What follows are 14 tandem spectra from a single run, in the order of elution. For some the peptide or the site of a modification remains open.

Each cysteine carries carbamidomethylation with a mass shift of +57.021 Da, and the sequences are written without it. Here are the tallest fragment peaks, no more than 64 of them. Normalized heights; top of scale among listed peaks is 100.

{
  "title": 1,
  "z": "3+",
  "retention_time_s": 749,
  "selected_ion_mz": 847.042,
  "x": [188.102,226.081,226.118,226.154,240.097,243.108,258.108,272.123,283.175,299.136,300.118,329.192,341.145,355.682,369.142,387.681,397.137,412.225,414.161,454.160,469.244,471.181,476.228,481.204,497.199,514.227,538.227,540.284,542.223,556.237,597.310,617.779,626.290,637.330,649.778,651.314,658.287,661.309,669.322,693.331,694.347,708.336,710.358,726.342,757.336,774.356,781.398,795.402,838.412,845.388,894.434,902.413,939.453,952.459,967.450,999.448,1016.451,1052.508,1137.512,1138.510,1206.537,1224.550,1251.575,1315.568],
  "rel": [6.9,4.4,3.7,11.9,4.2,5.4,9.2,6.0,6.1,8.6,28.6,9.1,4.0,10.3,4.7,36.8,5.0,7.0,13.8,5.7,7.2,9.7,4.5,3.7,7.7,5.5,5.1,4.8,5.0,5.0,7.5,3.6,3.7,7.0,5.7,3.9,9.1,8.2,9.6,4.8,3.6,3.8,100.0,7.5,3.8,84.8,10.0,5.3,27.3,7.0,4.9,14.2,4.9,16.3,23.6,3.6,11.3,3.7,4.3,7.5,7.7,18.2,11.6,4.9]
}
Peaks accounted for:
ion	m/z
y3	329.192
y4	476.228
y6	661.309
y7	774.356
y7++	387.681
y8	845.388
y9	902.413
y10	1016.451
y13	1315.568
y13++	658.287
b7	556.237
b10	838.412
b11	967.450
b13	1137.512
b14	1224.550
y6-CH4SO	597.310
y7-CH4SO	710.358
y7-NH3	757.336
y7-CH4SO++	355.682
y8-CH4SO	781.398
y10-CH4SO	952.459
y13-CH4SO	1251.575
y13-CH4SO++	626.290
y13-NH3++	649.778
b6-H2O	481.204
b7-H2O	538.227
b14-H2O	1206.537
a11	939.453
internal-GPA	226.118
internal-PK	226.154
internal-P[Oxidation]GS-H2O	240.097
internal-NGA	243.108
internal-P[Oxidation]GS	258.108
internal-GPK	283.175
internal-P[Oxidation]GQ	299.136
internal-GEP[Oxidation]	300.118
internal-P[Oxidation]GEN	414.161
internal-P[Oxidation]GENG	471.181
internal-P[Oxidation]GENGA	542.223
Peptide: GDTGPAGPKGEP[Oxidation]GSP[Oxidation]GENGAP[Oxidation]GQM[Oxidation]GPR
Match confidence: 70%

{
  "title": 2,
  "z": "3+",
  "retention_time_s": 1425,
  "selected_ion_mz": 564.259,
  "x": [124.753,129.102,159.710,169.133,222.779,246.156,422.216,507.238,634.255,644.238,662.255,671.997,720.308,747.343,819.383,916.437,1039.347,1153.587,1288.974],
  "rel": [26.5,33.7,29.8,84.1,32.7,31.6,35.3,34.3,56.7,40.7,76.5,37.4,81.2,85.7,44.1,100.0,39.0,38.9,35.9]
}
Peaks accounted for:
ion	m/z
y2	246.156
y6	720.308
y7	819.383
y8	916.437
b5	662.255
b5-H2O	644.238
Peptide: REECSIPVCGQEGR[Methyl]
Match confidence: 25%
Other contenders: REECSIPVCGQE[Methyl]GR (prob. 10%)
The peaks do not settle the modification site.

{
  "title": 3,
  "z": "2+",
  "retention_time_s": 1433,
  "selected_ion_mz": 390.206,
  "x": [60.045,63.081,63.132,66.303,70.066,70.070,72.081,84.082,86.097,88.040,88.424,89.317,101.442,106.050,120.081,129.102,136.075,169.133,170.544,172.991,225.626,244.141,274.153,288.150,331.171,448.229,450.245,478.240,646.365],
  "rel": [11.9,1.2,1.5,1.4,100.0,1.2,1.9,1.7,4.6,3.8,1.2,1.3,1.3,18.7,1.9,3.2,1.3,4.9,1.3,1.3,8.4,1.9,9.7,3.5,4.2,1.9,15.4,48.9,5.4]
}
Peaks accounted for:
ion	m/z
y1	106.050
b2	244.141
b3	331.171
b4	478.240
b5++	288.150
y1-H2O	88.040
a1	60.045
a4	450.245
Imm-P	70.066
Imm-V	72.081
Imm-F	120.081
Peptide: SRSFPVS
Match confidence: 95%
Mods: none
Bond coverage: 5 of 6
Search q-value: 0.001

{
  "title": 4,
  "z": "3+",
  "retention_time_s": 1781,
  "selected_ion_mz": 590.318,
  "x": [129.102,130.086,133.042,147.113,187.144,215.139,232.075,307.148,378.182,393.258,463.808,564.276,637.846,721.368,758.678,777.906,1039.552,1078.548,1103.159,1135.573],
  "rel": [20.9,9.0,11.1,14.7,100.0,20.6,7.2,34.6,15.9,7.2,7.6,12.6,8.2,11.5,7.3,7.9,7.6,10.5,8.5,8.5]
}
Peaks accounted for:
ion	m/z
y1	147.113
y2	307.148
y3	378.182
y5	564.276
y13++	721.368
y14++	777.906
b2	215.139
y1-H2O	129.102
y1-NH3	130.086
b12-H2O++	637.846
a2	187.144
internal-AC	232.075
Imm-C(cam)	133.042
Peptide: TLIHRLGGEEVSVACK
Match confidence: 90%
Mods: only the fixed ones
Bond coverage: 6 of 15
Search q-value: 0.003

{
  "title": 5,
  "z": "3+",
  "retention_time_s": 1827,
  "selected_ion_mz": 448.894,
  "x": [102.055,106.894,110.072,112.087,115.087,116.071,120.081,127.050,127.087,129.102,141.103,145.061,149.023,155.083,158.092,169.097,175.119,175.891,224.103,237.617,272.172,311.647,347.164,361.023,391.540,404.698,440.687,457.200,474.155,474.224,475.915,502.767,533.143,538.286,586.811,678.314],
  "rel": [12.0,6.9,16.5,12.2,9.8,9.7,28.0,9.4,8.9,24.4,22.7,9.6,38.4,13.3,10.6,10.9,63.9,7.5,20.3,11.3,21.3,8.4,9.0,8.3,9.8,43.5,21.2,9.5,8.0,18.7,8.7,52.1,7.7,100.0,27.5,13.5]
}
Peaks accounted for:
ion	m/z
y1	175.119
y4	474.224
y4++	237.617
y6	678.314
y9++	502.767
y10++	538.286
y11++	586.811
y1-NH3	158.092
y4-NH3	457.200
a2	145.061
internal-GP-CO	127.087
internal-PA-CO	141.103
internal-GP	155.083
internal-PA	169.097
Imm-E	102.055
Imm-R-NH3	112.087
Imm-F	120.081
Peptide: DGPAGIRGFP[Oxidation]GER
Match confidence: 35%
Other contenders: DGPAGLRGFP[Oxidation]GER (prob. 35%)
The I/L forms fit the peaks equally well.

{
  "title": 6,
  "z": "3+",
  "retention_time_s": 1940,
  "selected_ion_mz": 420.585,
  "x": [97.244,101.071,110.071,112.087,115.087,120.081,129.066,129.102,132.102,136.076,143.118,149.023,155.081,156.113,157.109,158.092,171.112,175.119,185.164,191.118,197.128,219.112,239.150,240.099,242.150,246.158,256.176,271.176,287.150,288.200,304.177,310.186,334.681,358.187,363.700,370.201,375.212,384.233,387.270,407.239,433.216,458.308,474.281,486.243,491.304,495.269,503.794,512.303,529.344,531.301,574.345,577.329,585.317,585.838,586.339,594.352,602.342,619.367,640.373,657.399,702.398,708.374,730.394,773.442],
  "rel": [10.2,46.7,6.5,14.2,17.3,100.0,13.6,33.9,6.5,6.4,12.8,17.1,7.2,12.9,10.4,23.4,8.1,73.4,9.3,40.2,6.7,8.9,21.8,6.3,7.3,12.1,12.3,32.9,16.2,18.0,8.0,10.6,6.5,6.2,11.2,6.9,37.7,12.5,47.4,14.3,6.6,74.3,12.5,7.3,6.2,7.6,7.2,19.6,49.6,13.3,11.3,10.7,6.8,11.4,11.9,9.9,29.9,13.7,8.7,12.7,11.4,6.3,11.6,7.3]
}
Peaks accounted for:
ion	m/z
y1	175.119
y2	288.200
y3	387.270
y4	458.308
y5	529.344
y6	657.399
y10++	594.352
b2	219.112
b3	375.212
b4	474.281
b5	602.342
b6	730.394
y1-H2O	157.109
y1-NH3	158.092
y2-NH3	271.176
y6-NH3	640.373
y9-NH3++	512.303
y10-NH3++	585.838
b3-NH3	358.187
b5-NH3	585.317
a2	191.118
a5	574.345
a6	702.398
internal-AV-CO	143.118
internal-AV	171.112
internal-AAV	242.150
internal-RV	256.176
internal-FR	304.177
internal-RVQ	384.233
internal-FRVQ	531.301
Imm-Q	101.071
Imm-R-NH3	112.087
Imm-F	120.081
y10-NH3++ isotope	586.339
Peptide: AFRVQQAAVLR with an M+1 precursor
Match confidence: 99%
Mods: none
Bond coverage: 10 of 10
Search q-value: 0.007

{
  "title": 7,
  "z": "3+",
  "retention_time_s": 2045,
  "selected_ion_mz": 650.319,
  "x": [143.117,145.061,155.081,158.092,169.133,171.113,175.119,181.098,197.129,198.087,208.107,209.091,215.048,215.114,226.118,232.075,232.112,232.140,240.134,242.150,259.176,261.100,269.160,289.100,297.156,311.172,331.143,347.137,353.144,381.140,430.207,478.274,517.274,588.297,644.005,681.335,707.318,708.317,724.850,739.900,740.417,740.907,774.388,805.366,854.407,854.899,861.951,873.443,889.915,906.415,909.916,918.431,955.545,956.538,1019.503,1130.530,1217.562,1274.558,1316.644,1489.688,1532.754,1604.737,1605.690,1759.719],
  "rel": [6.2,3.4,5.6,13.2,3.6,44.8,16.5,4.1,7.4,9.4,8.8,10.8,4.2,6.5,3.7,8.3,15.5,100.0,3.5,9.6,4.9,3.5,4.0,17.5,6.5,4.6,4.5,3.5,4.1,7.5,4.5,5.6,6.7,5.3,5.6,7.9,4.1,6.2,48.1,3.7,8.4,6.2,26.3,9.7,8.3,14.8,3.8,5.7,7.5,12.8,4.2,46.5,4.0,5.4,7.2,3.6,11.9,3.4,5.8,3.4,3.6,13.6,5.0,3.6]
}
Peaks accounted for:
ion	m/z
y1	175.119
y2	232.140
y5	517.274
y8	805.366
y9	906.415
y10	1019.503
y11++	588.297
y13++	681.335
y14++	724.850
y15++	774.388
y16++	854.407
y17++	889.915
y18++	918.431
b2	171.113
b3	242.150
b15	1489.688
y1-NH3	158.092
y2-NH3	215.114
y18-NH3++	909.916
b14-NH3++	708.317
a2	143.117
internal-SG	145.061
internal-AC	232.075
internal-ACV	331.143
internal-CVS	347.137
internal-SGER	430.207
Peptide: IGACVSGERLTGACGLN[Deamidated]GR
Match confidence: 99%
Mods: deamidation on N17
Bond coverage: 14 of 18
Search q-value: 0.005

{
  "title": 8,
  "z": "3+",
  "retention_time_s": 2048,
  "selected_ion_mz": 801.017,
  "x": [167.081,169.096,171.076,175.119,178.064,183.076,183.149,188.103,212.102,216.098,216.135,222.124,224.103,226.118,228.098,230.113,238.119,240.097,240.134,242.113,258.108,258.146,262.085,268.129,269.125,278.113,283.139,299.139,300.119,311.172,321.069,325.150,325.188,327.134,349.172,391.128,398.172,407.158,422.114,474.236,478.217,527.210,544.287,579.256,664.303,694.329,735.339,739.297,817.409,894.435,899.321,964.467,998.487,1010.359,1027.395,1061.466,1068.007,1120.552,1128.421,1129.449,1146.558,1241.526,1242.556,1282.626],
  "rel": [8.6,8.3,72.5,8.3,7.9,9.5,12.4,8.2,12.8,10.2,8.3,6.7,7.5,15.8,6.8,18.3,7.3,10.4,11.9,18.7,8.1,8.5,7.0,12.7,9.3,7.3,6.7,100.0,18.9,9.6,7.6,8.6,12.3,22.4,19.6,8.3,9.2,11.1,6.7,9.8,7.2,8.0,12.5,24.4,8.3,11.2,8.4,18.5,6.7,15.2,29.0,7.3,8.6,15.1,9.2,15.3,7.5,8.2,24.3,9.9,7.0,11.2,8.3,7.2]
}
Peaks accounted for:
ion	m/z
y3	349.172
y4	478.217
y5	579.256
y6	739.297
y7	899.321
y8	1027.395
y9	1128.421
y10	1241.526
b2	327.134
b3	398.172
b4	527.210
b8	1061.466
y8-NH3	1010.359
a2	299.139
internal-CTE	391.128
internal-YNE	407.158
internal-CCT	422.114
Peptide: YYAEKYNEVLTQCCTESDK
Match confidence: 99%
Mods: only the fixed ones
Bond coverage: 12 of 18
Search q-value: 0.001

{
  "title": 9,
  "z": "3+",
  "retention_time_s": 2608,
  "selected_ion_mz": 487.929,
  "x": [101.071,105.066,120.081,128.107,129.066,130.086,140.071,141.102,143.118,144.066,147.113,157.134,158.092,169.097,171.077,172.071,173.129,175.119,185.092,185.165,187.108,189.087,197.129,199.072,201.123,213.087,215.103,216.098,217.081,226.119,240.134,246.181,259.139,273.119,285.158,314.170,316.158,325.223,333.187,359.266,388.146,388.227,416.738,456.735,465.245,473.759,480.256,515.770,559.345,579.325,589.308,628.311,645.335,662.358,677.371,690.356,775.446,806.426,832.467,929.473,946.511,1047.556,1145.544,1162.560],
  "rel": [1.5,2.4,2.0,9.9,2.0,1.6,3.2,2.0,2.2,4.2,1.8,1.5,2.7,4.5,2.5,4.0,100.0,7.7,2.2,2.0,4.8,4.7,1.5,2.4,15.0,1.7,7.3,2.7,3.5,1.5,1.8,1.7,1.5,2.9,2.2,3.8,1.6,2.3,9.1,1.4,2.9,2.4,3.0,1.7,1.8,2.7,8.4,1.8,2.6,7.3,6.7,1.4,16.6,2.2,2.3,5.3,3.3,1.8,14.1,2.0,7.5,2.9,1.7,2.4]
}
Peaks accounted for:
ion	m/z
y1	175.119
y3	333.187
y6	662.358
y7	775.446
y7++	388.227
y8	832.467
y8++	416.738
y9	946.511
y9++	473.759
y10	1047.556
b2	201.123
y1-NH3	158.092
y2-NH3	259.139
y3-NH3	316.158
y6-NH3	645.335
y9-NH3++	465.245
y10-NH3++	515.770
a2	173.129
internal-NG	172.071
internal-VD-CO	187.108
internal-DT-CO	189.087
internal-DT-H2O	199.072
internal-VD	215.103
internal-TN	216.098
internal-DT	217.081
internal-TNG	273.119
internal-DTNG	388.146
Peptide: SIVDTNGIMVVGTR
Match confidence: 75%

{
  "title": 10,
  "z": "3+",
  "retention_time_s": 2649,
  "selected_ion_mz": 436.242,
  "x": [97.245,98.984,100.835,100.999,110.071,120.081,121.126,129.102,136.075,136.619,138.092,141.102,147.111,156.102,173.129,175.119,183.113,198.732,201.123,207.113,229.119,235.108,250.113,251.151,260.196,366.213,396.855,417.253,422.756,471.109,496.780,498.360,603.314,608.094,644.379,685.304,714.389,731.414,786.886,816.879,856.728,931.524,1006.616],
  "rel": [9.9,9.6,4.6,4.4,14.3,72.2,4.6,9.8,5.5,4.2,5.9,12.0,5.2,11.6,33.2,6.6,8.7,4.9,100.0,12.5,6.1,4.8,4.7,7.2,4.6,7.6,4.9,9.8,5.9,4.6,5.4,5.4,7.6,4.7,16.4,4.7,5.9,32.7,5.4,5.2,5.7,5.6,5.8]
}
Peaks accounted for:
ion	m/z
y1	147.111
y3	417.253
y5	644.379
y6	731.414
y6++	366.213
y7++	422.756
y8	931.524
b2	229.119
y1-H2O	129.102
y6-NH3	714.389
a2	201.123
internal-FS-CO	207.113
internal-FS	235.108
Imm-F	120.081
Peptide: DLFSISNINRK
Match confidence: 99%
Mods: none
Bond coverage: 7 of 10
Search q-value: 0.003

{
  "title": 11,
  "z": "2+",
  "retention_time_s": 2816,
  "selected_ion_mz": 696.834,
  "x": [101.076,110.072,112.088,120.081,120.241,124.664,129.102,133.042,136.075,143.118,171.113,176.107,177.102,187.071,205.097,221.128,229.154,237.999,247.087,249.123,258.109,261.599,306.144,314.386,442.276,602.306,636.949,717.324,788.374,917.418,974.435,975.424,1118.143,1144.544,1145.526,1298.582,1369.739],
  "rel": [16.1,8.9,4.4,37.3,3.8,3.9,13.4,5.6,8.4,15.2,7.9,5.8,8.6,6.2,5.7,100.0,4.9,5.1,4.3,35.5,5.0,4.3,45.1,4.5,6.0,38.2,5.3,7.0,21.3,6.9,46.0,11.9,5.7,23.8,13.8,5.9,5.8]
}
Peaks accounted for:
ion	m/z
y4	442.276
y5	602.306
y7	788.374
y8	917.418
y9	974.435
y11	1144.544
b2	249.123
b3	306.144
a2	221.128
internal-GL-CO	143.118
internal-GL	171.113
internal-FG-CO	177.102
internal-GE	187.071
internal-FG	205.097
internal-GEA	258.109
Imm-R-NH3	112.088
Imm-F	120.081
Imm-C(cam)	133.042
Peptide: TFGLGEADCGLRP
Match confidence: 99%
Mods: only the fixed ones
Bond coverage: 7 of 12
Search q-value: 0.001

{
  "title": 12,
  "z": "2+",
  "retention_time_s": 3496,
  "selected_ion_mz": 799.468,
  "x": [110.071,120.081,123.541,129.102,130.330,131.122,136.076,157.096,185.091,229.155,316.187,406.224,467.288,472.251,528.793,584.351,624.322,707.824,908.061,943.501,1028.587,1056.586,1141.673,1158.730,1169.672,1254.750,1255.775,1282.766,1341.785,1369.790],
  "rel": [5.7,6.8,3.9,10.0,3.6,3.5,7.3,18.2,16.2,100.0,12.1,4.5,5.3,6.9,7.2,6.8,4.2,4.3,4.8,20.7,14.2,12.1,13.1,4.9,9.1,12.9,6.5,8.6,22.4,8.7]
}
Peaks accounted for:
ion	m/z
y2	229.155
y3	316.187
b6	584.351
b10	943.501
b10++	472.251
b11	1056.586
b11++	528.793
b12	1169.672
b13	1282.766
b14	1369.790
b9-H2O++	406.224
a11	1028.587
a12	1141.673
a13	1254.750
a14	1341.785
internal-SP-CO	157.096
internal-SP	185.091
Peptide: LRSGAVSTGNILLSPL
Match confidence: 90%
Mods: none
Bond coverage: 6 of 15
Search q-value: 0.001

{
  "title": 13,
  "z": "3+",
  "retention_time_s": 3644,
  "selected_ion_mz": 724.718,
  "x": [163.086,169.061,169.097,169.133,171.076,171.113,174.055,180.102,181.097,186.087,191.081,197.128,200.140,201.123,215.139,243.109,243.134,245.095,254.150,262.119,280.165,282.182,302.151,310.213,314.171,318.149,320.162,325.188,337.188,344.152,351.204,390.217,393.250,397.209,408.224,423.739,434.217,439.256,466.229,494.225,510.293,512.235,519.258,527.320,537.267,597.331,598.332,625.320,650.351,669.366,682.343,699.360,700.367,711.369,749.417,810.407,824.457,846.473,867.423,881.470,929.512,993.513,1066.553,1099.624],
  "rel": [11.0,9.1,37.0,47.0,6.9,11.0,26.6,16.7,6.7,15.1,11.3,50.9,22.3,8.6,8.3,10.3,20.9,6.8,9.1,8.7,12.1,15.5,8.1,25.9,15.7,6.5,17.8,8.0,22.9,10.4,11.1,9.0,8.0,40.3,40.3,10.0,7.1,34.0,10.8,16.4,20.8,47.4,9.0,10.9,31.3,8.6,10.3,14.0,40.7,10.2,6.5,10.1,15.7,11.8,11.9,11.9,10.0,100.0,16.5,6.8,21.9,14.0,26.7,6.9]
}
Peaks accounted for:
ion	m/z
y2	337.188
y2++	169.097
y3	408.224
y4	537.267
y5	650.351
y6	749.417
y7	846.473
y7++	423.739
y8	993.513
b2	200.140
b7	711.369
b8	824.457
b9	881.470
b11	1066.553
y2-NH3	320.162
y4-H2O	519.258
y8-CH4SO	929.512
b3-NH3	280.165
b4-NH3	351.204
internal-GQG	243.109
internal-PAL	282.182
internal-PVL	310.213
internal-LEA	314.171
internal-GLM[Oxidation]	318.149
internal-PALD	397.209
internal-PVLE	439.256
internal-PVLEA	510.293
internal-PALDD	512.235
internal-PALDDL	625.320
internal-PVLEAW[Trp->Kynurenin]	700.367
Peptide: AKPALDDLGQGLM[Oxidation]PVLEAW[Trp->Kynurenin]K
Match confidence: 90%
Mods: oxidation on M13 and oxidation to kynurenine on W19
Bond coverage: 12 of 19
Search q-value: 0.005

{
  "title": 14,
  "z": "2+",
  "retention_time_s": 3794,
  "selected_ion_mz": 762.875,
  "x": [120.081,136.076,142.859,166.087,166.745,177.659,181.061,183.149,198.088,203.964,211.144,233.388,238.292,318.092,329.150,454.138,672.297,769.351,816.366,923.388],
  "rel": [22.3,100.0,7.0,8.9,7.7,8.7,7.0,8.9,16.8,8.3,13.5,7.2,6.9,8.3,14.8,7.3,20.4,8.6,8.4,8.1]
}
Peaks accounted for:
ion	m/z
y1	166.087
y2	329.150
b2	211.144
b6	672.297
b7	769.351
a2	183.149
Imm-F	120.081
Imm-Y	136.076
Peptide: IPATCEPIQSVYF
Match confidence: 90%
Mods: only the fixed ones
Bond coverage: 5 of 12
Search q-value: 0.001

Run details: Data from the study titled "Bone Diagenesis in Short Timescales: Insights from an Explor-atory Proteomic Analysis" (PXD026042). Organism: Rattus rattus. Sample details: material: limb bone; extract: acid-insoluble guanidine hydrochloride extract. The proteins underwent trypsin digestion. MS/MS acquired on Q Exactive HF.